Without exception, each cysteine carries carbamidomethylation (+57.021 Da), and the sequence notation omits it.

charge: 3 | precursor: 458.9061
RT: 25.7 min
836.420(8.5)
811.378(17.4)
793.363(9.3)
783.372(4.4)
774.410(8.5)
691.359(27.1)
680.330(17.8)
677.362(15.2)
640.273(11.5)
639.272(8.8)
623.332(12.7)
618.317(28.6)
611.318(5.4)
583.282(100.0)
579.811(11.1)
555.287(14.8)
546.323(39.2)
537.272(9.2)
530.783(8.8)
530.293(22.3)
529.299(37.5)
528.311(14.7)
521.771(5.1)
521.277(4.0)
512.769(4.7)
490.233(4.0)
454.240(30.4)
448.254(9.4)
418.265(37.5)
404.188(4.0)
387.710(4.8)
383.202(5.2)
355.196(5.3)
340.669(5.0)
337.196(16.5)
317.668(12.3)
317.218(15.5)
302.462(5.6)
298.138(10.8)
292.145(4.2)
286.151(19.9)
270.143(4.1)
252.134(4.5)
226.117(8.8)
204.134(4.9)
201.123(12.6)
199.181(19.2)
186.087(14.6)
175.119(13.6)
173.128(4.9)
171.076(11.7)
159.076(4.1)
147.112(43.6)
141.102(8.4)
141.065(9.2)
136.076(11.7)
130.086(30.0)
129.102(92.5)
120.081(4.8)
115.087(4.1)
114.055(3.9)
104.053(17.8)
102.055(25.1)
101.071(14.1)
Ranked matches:
1. ESVREPMQTGIK: near certain
PTMs: none; Elemental formula: C57H99N17O20S; Calculated mass: 1373.6973 Da; Matched intensity: 66%; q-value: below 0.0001; Source protein: ATP synthase subunit alpha (100118763, A0A7M6UW39); Location: 176-187; Species: Nasonia vitripennis; Precursor neutral mass: 1373.696 Da; Order taken from the database: V3-E5, G10-I11
Peak assignments:
* 147.112 = y1
* 317.218 = y3
* 418.265 = y4
* 546.323 = y5
* 677.362 = y6
* 774.410 = y7
* 387.710 = y7²⁺
* 579.811 = y10²⁺
* 623.332 = y11²⁺
* 129.102 = y1-H2O
* 130.086 = y1-NH3
* 201.123 = y4-NH3²⁺
* 528.311 = y5-H2O
* 529.299 = y5-NH3
* 521.277 = y9-H2O²⁺
* 521.771 = y9-NH3²⁺
* 298.138 = b3-H2O
* 454.240 = b4-H2O
* 583.282 = b5-H2O
* 292.145 = b5-H2O²⁺
* 680.330 = b6-H2O
* 340.669 = b6-H2O²⁺
* 811.378 = b7-H2O
* 102.055 = a1
* 141.065 = int(TG-H2O)
* 159.076 = int(TG)
* 286.151 = int(RE)
* 383.202 = int(REP)
* 101.071 = imm(Q)
* 104.053 = imm(M)

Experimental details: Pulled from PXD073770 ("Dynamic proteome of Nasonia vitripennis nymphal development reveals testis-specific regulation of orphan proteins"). Source organism: Nasonia vitripennis. The protease here was trypsin. Instrument = Q Exactive HF.